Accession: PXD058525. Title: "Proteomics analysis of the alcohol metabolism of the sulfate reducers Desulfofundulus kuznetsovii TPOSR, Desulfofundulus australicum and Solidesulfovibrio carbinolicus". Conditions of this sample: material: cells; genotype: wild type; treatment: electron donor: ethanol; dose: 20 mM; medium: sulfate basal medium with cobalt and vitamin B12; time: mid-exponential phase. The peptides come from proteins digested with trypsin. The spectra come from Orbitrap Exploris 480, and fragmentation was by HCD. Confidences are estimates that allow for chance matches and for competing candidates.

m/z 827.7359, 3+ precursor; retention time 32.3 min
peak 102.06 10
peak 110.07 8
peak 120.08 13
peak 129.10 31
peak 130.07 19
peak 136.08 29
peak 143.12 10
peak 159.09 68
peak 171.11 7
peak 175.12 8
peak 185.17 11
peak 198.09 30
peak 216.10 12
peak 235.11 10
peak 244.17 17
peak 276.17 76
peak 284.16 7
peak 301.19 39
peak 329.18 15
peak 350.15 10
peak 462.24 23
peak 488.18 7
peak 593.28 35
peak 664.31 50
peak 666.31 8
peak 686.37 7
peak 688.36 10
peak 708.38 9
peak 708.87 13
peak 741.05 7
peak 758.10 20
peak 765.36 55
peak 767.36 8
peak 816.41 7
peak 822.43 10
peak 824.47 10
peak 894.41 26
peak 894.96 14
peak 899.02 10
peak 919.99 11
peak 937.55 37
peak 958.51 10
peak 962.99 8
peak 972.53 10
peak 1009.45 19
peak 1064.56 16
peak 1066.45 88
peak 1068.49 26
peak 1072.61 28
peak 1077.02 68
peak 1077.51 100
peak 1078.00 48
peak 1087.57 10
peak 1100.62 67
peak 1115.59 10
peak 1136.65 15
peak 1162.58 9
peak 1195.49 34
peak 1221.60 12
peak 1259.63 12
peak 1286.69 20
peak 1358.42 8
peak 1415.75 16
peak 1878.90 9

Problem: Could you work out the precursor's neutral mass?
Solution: The value is 2480.186 Da, the product of (m/z − 1.00728) and 3.

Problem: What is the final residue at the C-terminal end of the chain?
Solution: Arginine, R.

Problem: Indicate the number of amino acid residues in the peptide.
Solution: Its length is 22 residues.

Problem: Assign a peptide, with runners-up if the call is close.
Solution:
#1 ASGLPLREIYWEGDETAMADTR: 99%

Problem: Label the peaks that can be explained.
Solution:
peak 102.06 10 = imm. E
peak 110.07 8 = none
peak 120.08 13 = none
peak 129.10 31 = none
peak 130.07 19 = none
peak 136.08 29 = imm. Y
peak 143.12 10 = internal-GL-CO
peak 159.09 68 = imm. W
peak 171.11 7 = internal-GL
peak 175.12 8 = y1+
peak 185.17 11 = none
peak 198.09 30 = b3-H2O+
peak 216.10 12 = b3+
peak 235.11 10 = none
peak 244.17 17 = none
peak 276.17 76 = y2+
peak 284.16 7 = none
peak 301.19 39 = a4+
peak 329.18 15 = b4+
peak 350.15 10 = internal-YW
peak 462.24 23 = y4+
peak 488.18 7 = internal-WEGD
peak 593.28 35 = y5+
peak 664.31 50 = y6+
peak 666.31 8 = none
peak 686.37 7 = none
peak 688.36 10 = none
peak 708.38 9 = b12++
peak 708.87 13 = none
peak 741.05 7 = none
peak 758.10 20 = none
peak 765.36 55 = y7+
peak 767.36 8 = none
peak 816.41 7 = none
peak 822.43 10 = none
peak 824.47 10 = b8+
peak 894.41 26 = y8+
peak 894.96 14 = none
peak 899.02 10 = none
peak 919.99 11 = none
peak 937.55 37 = b9+
peak 958.51 10 = none
peak 962.99 8 = none
peak 972.53 10 = none
peak 1009.45 19 = y9+
peak 1064.56 16 = none
peak 1066.45 88 = y10+
peak 1068.49 26 = y18-NH3++
peak 1072.61 28 = none
peak 1077.02 68 = y18++
peak 1077.51 100 = none
peak 1078.00 48 = none
peak 1087.57 10 = none
peak 1100.62 67 = b10+
peak 1115.59 10 = none
peak 1136.65 15 = none
peak 1162.58 9 = none
peak 1195.49 34 = y11+
peak 1221.60 12 = none
peak 1259.63 12 = none
peak 1286.69 20 = b11+
peak 1358.42 8 = none
peak 1415.75 16 = b12+
peak 1878.90 9 = none

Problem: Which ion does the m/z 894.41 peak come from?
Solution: The peak at m/z 894.41 is the ion y8+, which here means the last 8 residues (ETAMADTR), charge 1+.